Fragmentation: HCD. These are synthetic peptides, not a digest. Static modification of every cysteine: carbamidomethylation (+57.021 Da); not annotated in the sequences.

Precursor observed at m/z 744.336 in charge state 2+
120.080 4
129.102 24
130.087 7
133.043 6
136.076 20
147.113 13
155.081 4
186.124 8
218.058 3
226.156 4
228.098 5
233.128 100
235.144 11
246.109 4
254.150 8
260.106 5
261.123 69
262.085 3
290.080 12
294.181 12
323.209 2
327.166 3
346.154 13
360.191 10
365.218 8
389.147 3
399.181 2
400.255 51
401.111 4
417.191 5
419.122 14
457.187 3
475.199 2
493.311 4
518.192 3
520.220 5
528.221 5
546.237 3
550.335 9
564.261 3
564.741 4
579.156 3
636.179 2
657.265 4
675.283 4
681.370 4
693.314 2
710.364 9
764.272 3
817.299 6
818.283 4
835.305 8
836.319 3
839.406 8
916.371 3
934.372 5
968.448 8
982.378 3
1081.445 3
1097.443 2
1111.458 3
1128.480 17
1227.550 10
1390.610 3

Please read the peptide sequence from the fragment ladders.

Precursor m/z = 744.336, charge = 2+, neutral mass = 1486.657 Da.

Beginning at water plus a proton (19.018), read the y ions from the C-terminus:
y1 147.113: +128.095 = K
y2 294.181: +147.068 = F
y3 365.218: +71.037 = A
y4 493.311: +128.093 = K
y5 550.335: +57.024 = G
y6 710.364: +160.029 = C(+57.02)
y7 839.406: +129.042 = E
y8 968.448: +129.042 = E
y9 1128.480: +160.032 = C(+57.02)
y10 1227.550: +99.070 = V
y11 1390.610: +163.060 = Y
From the final y ion to the whole peptide (MH+): 97.05 = P

In the b series, reading runs from the N-terminus and begins at a proton (1.007):
b2 261.123: +260.116 = maybe L/I + M(+15.99), or P + Y; order not shown
b3 360.191: +99.068 = V
b4 520.220: +160.029 = C(+57.02)

We match the spectrum to PYVCEECGKAFK, calculated mass 1486.658 Da.

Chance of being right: 0.99
Annotation: 233.128 = a2, 261.123 = b2, 129.102 = y1-H2O, 136.076 = Y immonium, 1128.480 = y9, 419.122 = int CEE, 346.154 = int CGK, 147.113 = y1, 290.080 = int CE, 294.181 = y2, 1227.550 = y10, 360.191 = b3, 710.364 = y6, 550.335 = y5, 365.218 = y3, 839.406 = y7, 968.448 = y8, 186.124 = int GK, 130.087 = y1-NH3, 133.043 = C(cam) immonium, 260.106 = int VC, 520.220 = b4, 417.191 = int CGKA, 493.311 = y4, 401.111 = int CEE-H2O, 120.080 = F immonium, 564.741 = y9++, 1390.610 = y11, 262.085 = int CE-CO, 389.147 = int VCE, 518.192 = int VCEE, 218.058 = int CG, 579.156 = int CEEC, 1111.458 = y9-NH3, 475.199 = int ECGK